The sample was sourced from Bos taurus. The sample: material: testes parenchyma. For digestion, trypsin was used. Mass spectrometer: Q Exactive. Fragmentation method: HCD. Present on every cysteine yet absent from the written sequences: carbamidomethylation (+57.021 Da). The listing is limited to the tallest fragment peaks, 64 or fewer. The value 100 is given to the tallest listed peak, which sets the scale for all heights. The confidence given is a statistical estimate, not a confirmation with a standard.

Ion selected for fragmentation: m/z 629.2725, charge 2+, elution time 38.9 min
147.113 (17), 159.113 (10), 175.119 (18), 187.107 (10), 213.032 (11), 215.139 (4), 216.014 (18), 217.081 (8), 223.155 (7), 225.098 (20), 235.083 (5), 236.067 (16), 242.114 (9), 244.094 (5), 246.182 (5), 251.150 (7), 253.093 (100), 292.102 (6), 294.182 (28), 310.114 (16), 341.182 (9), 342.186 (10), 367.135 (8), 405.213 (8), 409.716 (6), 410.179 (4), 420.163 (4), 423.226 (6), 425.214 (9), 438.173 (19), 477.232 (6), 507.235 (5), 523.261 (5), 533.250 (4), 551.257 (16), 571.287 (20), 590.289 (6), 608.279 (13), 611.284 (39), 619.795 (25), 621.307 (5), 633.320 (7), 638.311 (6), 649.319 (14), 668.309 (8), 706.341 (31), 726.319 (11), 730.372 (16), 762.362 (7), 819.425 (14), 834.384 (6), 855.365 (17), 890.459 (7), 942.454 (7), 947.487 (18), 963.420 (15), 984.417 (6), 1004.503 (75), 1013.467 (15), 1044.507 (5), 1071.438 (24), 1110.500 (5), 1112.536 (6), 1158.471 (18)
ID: VSSEEDWSYR
Posterior probability: 99%
Also possible: nothing close
Formula: C54H76N14O21
Monoisotopic mass: 1256.5309 Da
Error: -0.4 ppm
Intensity explained: 14%
Bonds covered: 7 of 9
Neutral mass: 1256.530 Da
Order not fixed by the main ion series: D6-W7, S8-Y9
Annotation:
175.119 → y1
425.214 → y3
726.319 → y5
855.365 → y6
984.417 → y7
1071.438 → y8
1158.471 → y9
187.107 → b2
159.113 → a2